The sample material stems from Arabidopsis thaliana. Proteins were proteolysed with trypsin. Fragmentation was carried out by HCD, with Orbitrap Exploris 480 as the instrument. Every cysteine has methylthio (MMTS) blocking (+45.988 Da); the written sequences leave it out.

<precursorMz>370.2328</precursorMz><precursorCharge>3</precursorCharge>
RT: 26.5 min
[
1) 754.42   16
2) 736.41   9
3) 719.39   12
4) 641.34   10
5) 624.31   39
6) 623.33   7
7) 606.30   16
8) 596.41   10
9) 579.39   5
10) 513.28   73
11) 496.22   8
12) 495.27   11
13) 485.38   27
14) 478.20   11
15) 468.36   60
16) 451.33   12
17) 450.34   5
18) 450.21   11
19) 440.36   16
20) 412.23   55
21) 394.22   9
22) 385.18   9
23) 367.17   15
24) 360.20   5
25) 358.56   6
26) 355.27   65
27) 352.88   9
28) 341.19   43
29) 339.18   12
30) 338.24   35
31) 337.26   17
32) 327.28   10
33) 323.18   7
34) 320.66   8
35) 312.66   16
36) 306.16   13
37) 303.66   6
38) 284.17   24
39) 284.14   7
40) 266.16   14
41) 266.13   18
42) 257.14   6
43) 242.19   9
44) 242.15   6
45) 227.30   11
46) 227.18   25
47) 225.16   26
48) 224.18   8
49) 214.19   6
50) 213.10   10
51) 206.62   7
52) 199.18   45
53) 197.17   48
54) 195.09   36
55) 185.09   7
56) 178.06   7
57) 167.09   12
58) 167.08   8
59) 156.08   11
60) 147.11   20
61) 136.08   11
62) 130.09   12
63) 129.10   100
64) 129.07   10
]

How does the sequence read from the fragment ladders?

At charge 3+, a precursor m/z of 370.2328 gives a neutral mass of 1107.677 Da.

Reading the y ions from the C-terminus, with water plus a proton (19.018) as the start:
y1 147.11: +128.09 = K
y2 284.17: +137.06 = H
y3 341.19: +57.02 = G
y4 412.23: +71.04 = A
y5 513.28: +101.05 = T
y6 641.34: +128.06 = Q
y7 754.42: +113.08 = L/I
Delta (MH+ - last y): 354.26 = a stretch of undetermined residues

b ions read from the N-terminal end; the starting point is a proton (1.007):
b2 242.19: +241.18 = maybe K + L/I; order not shown
b3 355.27: +113.08 = L/I
b4 468.36: +113.09 = L/I
b5 596.41: +128.05 = Q

Result: <gap 241.18>LLQTAGHK, incomplete where a mass is shown. Any L could be I.

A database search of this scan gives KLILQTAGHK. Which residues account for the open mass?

Gap 241.18 -> KL (241.179)
Whole peptide: calculated 1107.676 Da, measured 1107.677.

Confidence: 99%
Assignments:
129.07 int(AG)
129.10 y1-H2O
130.09 y1-NH3
147.11 y1
167.09 int(GH-CO)
195.09 int(GH)
199.18 int(LI-CO)
206.62 y4++
214.19 a2
224.18 b2-H2O
225.16 b2-NH3
227.18 int(LI)
242.15 int(LQ)
242.19 b2
257.14 y5++
266.13 int(AGH)
266.16 y2-H2O
284.17 y2
312.66 y6-NH3++
323.18 y3-H2O
327.28 a3
337.26 b3-H2O
338.24 b3-NH3
341.19 y3
355.27 b3
367.17 int(TAGH)
394.22 y4-H2O
412.23 y4
440.36 a4
450.34 b4-H2O
451.33 b4-NH3
468.36 b4
495.27 y5-H2O
513.28 y5
579.39 b5-NH3
596.41 b5
623.33 y6-H2O
624.31 y6-NH3
641.34 y6
736.41 y7-H2O
754.42 y7